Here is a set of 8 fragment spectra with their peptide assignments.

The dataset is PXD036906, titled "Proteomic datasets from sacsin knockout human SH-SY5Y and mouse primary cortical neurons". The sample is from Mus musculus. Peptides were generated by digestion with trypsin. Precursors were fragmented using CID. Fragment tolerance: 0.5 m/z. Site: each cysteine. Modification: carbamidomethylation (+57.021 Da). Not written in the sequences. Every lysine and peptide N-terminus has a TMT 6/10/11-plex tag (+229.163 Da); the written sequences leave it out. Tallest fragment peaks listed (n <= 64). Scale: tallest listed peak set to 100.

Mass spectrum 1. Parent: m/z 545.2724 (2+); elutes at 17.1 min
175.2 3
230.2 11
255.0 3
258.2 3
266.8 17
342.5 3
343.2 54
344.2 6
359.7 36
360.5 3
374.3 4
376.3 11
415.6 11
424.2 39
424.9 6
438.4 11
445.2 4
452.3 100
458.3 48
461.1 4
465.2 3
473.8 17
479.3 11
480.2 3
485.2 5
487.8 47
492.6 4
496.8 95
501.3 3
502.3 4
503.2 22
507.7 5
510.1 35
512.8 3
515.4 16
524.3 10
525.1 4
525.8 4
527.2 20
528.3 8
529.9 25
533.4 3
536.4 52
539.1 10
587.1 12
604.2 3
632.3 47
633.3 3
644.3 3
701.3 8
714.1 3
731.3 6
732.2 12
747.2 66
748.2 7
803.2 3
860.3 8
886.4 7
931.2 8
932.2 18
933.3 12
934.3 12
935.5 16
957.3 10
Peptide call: GSEEPEGR
Confidence: probable, 90%
What each peak is: 536.4 = prec-H2O^2+, 458.3 = y4, 632.3 = b4, 503.2 = b3, 587.1 = y5, 701.3 = a5, 485.2 = b3-H2O, 374.3 = b2, 633.3 = b4 isotope, 803.2 = y7, 175.2 = y1

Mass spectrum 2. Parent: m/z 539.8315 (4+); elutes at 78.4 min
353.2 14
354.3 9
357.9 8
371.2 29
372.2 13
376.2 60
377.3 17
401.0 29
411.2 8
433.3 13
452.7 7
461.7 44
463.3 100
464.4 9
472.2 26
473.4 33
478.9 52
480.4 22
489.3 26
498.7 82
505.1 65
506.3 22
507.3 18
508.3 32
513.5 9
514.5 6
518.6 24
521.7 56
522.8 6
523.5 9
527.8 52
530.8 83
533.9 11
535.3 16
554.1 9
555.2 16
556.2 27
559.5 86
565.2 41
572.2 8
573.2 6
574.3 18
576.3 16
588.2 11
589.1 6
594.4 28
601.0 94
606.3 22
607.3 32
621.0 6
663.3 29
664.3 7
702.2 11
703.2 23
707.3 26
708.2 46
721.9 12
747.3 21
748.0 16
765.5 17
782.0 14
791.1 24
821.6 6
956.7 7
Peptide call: LHFSEKPPVSISK
Confidence: confident, 99%
Species: Mus musculus
What each peak is: 463.3 = y2, 601.0 = b6^2+, 498.7 = b9^3+, 376.2 = y1, 527.8 = b10^3+, 478.9 = y7^2+, 663.3 = y4, 791.1 = b10^2+, 480.4 = b2, 377.3 = y1 isotope, 765.5 = y10^2+, 576.3 = y3, 721.9 = y9^2+, 464.4 = y2 isotope, 357.9 = b4^2+, 956.7 = y7, 664.3 = y4 isotope

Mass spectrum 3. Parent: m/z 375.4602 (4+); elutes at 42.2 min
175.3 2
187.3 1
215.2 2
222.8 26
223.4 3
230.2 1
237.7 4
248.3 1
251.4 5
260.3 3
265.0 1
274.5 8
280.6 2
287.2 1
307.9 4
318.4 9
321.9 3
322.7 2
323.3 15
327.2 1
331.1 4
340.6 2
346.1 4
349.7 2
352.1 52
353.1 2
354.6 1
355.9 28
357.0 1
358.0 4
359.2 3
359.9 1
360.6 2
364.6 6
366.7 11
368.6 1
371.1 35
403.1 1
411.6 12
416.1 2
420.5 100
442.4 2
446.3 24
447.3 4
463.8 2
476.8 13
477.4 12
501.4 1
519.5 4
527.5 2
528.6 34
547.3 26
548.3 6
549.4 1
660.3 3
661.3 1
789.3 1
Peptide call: TDTLEHELRR
Confidence: confident, 99%
Species: Mus musculus
What each peak is: 420.5 = y6^2+, 352.1 = y8^3+, 371.1 = prec-H2O^4+, 528.6 = b7^2+, 355.9 = y5^2+, 222.8 = y3^2+, 547.3 = b3, 446.3 = b2, 476.8 = y7^2+, 411.6 = y6-H2O^2+ or y6-NH3^2+, 318.4 = y7^3+, 548.3 = b3 isotope, 447.3 = b2 isotope, 660.3 = b4, 175.3 = y1, 527.5 = y8^2+, 661.3 = b4 isotope

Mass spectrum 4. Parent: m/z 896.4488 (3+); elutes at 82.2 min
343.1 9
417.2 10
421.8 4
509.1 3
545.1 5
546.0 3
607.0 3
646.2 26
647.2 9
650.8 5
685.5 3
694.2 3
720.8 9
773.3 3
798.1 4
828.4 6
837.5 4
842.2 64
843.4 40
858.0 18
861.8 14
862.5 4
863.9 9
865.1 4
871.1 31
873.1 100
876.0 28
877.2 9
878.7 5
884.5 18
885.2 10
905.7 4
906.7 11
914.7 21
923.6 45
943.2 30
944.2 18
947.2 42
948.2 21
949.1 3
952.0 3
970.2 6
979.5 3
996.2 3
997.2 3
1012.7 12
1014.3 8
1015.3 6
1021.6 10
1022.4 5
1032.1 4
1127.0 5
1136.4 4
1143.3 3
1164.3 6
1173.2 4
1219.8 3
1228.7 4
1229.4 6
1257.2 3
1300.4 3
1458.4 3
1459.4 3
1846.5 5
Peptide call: LPS[+79.9663]PTAAPQQSASQATPVTQGQGR
Confidence: probable, 95%
Species: Mus musculus
What each peak is: 873.1 = b15^2+, 842.2 = y8, 923.6 = b16^2+, 947.2 = b7, 843.4 = y8 isotope, 871.1 = y17^2+, 943.2 = y9, 876.0 = b6, 646.2 = y6, 914.7 = b16-H2O^2+ or b16-NH3^2+, 948.2 = b7 isotope, 944.2 = y9 isotope, 861.8 = y17-H2O^2+, 906.7 = y18^2+, 417.2 = y4, 1021.6 = b18^2+, 343.1 = b1, 720.8 = b12-H2O^2+, 647.2 = y6 isotope, 1014.3 = y10, 1015.3 = y10 isotope, 828.4 = b14-H2O^2+, 1229.4 = y12, 545.1 = y5, 1127.0 = b20-H2O^2+, 1228.7 = b22^2+, 421.8 = y8^2+, 837.5 = b14^2+, 996.2 = y10-H2O, 509.1 = b3-H3PO4, 607.0 = b3, 1459.4 = b12 isotope, 1458.4 = b12, 773.3 = b13^2+, 1257.2 = b23^2+

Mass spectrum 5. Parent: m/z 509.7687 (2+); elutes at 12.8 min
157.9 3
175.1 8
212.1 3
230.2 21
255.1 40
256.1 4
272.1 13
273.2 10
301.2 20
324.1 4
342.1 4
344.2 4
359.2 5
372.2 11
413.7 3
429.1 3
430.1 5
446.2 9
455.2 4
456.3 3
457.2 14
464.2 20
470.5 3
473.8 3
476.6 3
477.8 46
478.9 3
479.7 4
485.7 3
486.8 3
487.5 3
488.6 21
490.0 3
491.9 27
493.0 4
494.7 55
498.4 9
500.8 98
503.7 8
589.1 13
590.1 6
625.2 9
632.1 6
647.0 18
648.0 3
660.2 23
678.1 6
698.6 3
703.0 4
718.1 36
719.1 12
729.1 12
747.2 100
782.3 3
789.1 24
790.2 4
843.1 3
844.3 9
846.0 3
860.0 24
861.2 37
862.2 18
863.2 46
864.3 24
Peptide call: AAGCASPR
Confidence: confident, 99%
Species: Mus musculus
What each peak is: 747.2 = b6, 500.8 = prec-H2O^2+, 718.1 = y7, 660.2 = b5, 301.2 = b1, 647.0 = y6, 589.1 = b4, 272.1 = y2, 729.1 = b6-H2O, 719.1 = y7 isotope, 372.2 = b2, 844.3 = b7, 175.1 = y1, 359.2 = y3, 430.1 = y4, 324.1 = y6^2+, 344.2 = a2, 157.9 = y1-NH3, 429.1 = b3, 648.0 = y6 isotope

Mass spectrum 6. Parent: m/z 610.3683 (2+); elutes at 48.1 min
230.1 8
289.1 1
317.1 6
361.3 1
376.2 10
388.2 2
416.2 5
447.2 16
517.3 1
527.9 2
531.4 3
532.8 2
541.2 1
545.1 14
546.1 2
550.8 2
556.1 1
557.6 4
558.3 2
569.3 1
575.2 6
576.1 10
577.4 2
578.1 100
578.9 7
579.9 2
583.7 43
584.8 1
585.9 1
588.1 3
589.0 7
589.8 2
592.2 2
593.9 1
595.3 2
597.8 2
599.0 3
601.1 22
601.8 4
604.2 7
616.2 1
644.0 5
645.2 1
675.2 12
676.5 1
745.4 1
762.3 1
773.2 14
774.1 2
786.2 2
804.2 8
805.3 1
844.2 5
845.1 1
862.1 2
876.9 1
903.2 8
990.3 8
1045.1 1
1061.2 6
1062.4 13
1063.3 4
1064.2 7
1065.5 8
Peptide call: SVEVEAK
Confidence: confident, 99%
Species: Mus musculus
What each peak is: 601.1 = prec-H2O^2+, 447.2 = y2, 773.2 = b5, 545.1 = b3, 675.2 = y4, 376.2 = y1, 576.1 = y3, 804.2 = y5, 903.2 = y6, 317.1 = b1, 644.0 = b4, 416.2 = b2, 844.2 = b6, 388.2 = a2, 774.1 = b5 isotope, 546.1 = b3 isotope, 845.1 = b6 isotope, 805.3 = y5 isotope, 645.2 = b4 isotope

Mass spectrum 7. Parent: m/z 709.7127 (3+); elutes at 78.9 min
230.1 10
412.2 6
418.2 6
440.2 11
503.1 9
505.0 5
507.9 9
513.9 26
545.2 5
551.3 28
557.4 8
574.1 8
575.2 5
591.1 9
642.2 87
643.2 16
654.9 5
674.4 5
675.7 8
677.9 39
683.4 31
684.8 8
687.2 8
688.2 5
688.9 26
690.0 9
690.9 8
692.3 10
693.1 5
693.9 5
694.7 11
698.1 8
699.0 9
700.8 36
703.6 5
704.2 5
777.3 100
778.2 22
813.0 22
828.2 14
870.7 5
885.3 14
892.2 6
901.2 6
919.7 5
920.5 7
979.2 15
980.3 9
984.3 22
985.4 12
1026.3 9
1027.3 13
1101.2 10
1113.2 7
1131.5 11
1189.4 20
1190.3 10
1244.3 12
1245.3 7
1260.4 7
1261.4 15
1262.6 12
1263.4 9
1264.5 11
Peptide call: LGSQGGGDLSPLELADVNR
Confidence: probable, 90%
Species: Mus musculus
What each peak is: 777.3 = b14^2+, 551.3 = b10^2+, 513.9 = y9^2+, 813.0 = b15^2+, 507.9 = b9^2+, 503.1 = y4, 591.1 = b11-H2O^2+, 687.2 = y6, 574.1 = y5, 870.7 = b16^2+, 688.2 = y6 isotope, 505.0 = y9-H2O^2+

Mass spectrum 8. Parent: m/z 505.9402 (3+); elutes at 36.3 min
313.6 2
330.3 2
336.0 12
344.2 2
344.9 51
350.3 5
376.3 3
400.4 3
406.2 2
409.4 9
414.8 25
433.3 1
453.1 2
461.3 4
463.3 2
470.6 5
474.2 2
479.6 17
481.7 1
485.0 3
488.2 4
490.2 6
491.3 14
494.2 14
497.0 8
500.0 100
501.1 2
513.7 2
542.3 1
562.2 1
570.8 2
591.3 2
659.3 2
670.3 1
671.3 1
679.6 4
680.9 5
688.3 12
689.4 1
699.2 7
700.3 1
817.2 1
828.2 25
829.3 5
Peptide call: DEPQEPTNK
Confidence: confident, 99%
Species: Mus musculus
What each peak is: 500.0 = prec-H2O^3+, 344.9 = y4^2+, 828.2 = b5, 414.8 = b5^2+, 688.3 = y4, 409.4 = y5^2+, 699.2 = b4, 490.2 = y2, 829.3 = b5 isotope, 376.3 = y1, 474.2 = b2, 513.7 = b7^2+, 463.3 = b6^2+, 700.3 = b4 isotope, 689.4 = y4 isotope